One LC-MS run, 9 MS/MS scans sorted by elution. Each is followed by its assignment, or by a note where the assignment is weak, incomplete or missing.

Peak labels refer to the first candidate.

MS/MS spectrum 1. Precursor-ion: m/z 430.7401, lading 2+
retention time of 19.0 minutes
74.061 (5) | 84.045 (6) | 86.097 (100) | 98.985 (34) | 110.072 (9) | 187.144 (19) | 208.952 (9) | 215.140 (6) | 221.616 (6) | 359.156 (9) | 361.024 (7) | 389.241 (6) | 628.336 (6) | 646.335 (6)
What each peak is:
mz,ion
389.241,y3
646.335,y5
215.140,b2
628.336,y5-H2O
187.144,a2
359.156,internal-TEQ
74.061,Imm-T
84.045,Imm-E-H2O
86.097,Imm-L/I
Peptide: ITEQIEK (confidence 70%)

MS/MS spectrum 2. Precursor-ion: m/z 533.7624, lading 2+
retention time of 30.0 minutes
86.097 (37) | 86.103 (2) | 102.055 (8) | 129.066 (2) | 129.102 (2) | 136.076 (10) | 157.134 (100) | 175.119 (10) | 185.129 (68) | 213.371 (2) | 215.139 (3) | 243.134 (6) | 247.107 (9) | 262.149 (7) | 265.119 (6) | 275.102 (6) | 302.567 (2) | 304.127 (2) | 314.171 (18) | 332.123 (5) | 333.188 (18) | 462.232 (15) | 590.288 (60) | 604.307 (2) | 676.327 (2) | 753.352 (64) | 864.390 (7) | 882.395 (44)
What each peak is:
mz,ion
175.119,y1
262.149,y2
333.188,y3
462.232,y4
590.288,y6
753.352,y7
882.395,y8
185.129,b2
314.171,b3
864.390,y8-H2O
157.134,a2
129.066,internal-GA
215.139,internal-LE-CO
243.134,internal-LE
86.097,Imm-L/I
102.055,Imm-E
136.076,Imm-Y
Peptide: ALEYGAEASR (confidence 99%)
Protein match: Argininosuccinate synthase (argG, A0ACD4B6H0)

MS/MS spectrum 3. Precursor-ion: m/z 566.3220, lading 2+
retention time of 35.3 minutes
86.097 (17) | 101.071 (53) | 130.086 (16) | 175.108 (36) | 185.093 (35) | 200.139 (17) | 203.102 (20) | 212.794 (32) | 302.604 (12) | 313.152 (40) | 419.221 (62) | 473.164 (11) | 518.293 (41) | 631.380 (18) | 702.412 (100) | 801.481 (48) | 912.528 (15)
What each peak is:
mz,ion
419.221,y5
518.293,y6
631.380,y7
702.412,y8
801.481,y9
203.102,b2
130.086,y1-NH3
185.093,b2-H2O
313.152,b3-H2O
175.108,a2
86.097,Imm-L/I
101.071,Imm-Q
Peptide: TTQVALVGGTGK (confidence 99%)
Protein match: 4-hydroxy-tetrahydrodipicolinate reductase (dapB, A0A4Y4BDY4)

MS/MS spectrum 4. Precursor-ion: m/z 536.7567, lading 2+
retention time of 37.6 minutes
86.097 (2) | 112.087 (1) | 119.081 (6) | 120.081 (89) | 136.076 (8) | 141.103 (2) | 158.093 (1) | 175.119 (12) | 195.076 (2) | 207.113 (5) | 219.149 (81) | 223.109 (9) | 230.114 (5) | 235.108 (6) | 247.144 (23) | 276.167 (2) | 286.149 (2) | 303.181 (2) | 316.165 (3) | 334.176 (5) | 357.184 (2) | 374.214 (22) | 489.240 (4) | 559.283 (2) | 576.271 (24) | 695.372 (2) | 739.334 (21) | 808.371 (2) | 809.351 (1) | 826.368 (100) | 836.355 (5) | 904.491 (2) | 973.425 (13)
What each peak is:
mz,ion
175.119,y1
303.181,y2
374.214,y3
489.240,y4
576.271,y5
739.334,y6
826.368,y7
247.144,b2
334.176,b3
158.093,y1-NH3
286.149,y2-NH3
357.184,y3-NH3
316.165,b3-H2O
219.149,a2
207.113,internal-FS-CO
235.108,internal-FS
112.087,Imm-R-NH3
120.081,Imm-F
136.076,Imm-Y
Peptide: VFSYSDAQR (confidence 99%)
Protein match: Catalase (NMQ05_17620, A0ACD4B5A3)

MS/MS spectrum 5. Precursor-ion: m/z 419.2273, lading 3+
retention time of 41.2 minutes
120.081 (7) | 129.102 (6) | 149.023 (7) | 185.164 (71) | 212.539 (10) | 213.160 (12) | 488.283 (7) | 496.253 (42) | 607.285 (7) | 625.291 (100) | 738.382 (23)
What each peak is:
mz,ion
625.291,b5
129.102,y1-H2O
607.285,b5-H2O
Peptide: LYNAYKEAVGK (confidence 60%)

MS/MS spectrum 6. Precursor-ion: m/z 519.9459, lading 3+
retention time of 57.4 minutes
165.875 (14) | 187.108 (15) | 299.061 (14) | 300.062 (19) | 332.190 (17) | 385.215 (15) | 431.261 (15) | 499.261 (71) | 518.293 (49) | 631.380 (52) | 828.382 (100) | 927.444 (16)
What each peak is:
mz,ion
332.190,y3
431.261,y4
518.293,y5
631.380,y6
385.215,b3
499.261,b4
828.382,b7
927.444,b8
187.108,internal-SV
Peptide: RVENVDDVLSVGQK (confidence 99%)
Protein match: Polyribonucleotide nucleotidyltransferase (pnp, A0AAJ5SH08)

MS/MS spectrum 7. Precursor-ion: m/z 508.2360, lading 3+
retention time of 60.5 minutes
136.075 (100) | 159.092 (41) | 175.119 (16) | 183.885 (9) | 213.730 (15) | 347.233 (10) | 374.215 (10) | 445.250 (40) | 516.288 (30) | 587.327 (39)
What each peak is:
mz,ion
175.119,y1
374.215,y3
445.250,y4
516.288,y5
587.327,y6
136.075,Imm-Y
159.092,Imm-W
Peptide: EAWEQEYAAAQAR (confidence 90%)
Protein match: 30S ribosomal protein S1 (rpsA, A0ACD4B9M4)

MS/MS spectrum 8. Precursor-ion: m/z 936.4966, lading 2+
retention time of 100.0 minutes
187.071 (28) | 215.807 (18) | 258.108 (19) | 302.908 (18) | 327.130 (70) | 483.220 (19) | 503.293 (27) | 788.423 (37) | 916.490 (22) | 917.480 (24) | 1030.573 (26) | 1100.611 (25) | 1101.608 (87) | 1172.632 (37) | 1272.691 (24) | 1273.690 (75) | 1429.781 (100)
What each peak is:
mz,ion
503.293,y5
788.423,y8
916.490,y9
1100.611,y11
1272.691,y13
187.071,b2
258.108,b3
327.130,b4-H2O
483.220,b6-H2O
Peptide: DAASVGVTAALQGIDTAGVR (confidence 90%)

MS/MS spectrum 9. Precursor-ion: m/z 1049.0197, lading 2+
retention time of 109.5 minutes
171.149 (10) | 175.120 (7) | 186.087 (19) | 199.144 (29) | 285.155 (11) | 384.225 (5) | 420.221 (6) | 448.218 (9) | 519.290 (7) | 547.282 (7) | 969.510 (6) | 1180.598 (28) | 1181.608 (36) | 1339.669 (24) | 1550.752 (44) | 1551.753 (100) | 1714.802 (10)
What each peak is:
mz,ion
175.120,y1
1180.598,y10
1550.752,y14
199.144,b2
384.225,b4
547.282,b5
171.149,a2
519.290,a5
285.155,internal-VGQ
448.218,internal-VGQY
1181.608,y10 iso1
Peptide: VVGQYPDGTPDEALAYFVR (confidence 90%)

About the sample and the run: The sample is from Microbacterium sp. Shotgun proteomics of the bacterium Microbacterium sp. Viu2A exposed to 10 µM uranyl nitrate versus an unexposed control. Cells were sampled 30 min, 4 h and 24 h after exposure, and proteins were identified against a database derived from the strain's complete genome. Enzyme used for proteolysis: trypsin. Spectra were acquired on Q Exactive HF.